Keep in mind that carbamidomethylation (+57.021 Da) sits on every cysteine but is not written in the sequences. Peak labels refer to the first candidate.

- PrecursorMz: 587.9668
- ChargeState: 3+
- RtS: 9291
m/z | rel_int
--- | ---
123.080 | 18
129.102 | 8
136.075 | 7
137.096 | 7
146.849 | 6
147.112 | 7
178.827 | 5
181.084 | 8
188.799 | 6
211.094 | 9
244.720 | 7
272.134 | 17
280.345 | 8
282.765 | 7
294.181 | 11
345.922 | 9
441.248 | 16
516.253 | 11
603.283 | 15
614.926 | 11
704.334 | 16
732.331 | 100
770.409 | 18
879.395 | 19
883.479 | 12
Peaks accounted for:
ion	m/z
y1-H2O	129.10
y1	147.11
b2	272.13
y2	294.18
y3	441.25
b4	516.25
b5	603.28
a6	704.33
b6	732.33
y6	770.41
b7	879.40
y7	883.48
Rank 1: RDPFSEFLESLFFK
Certainty: very high, 99%
Calculated monoisotopic mass: 1760.8774 Da
Matched intensity: 70%
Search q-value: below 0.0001
Precursor neutral mass: 1760.879 Da

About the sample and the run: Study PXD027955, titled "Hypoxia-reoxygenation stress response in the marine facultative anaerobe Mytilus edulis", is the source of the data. The origin of the sample is Mytilus edulis. Sample details: material: digestive gland mitochondria; extract: phosphoprotein enrichment; treatment: normoxic control. For digestion, trypsin was used. The data come from Q Exactive.